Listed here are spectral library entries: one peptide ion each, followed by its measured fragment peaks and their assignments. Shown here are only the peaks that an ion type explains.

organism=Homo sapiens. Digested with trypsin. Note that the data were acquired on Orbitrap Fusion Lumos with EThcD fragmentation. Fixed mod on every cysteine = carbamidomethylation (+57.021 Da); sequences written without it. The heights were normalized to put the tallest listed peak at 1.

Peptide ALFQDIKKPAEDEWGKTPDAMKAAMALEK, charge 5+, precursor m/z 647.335
477.281 : 0.80 = c4
629.861 : 0.98 = c11++
687.373 : 0.71 = c12++
751.894 : 0.66 = c13++
752.896 : 0.82 = y14++
833.486 : 0.86 = c7
839.761 : 0.59 = c22+++
840.098 : 1.00 = c22+++ isotope
866.436 : 0.64 = z16++
874.450 : 0.67 = y16++
887.121 : 0.66 = c24+++
919.792 : 0.59 = z25+++
930.801 : 0.53 = c25+++
954.481 : 0.63 = c26+++
962.479 : 0.97 = z26+++
988.469 : 0.56 = z18++
988.973 : 0.98 = z18++ isotope
1035.188 : 0.84 = c28+++
Certainty: 99%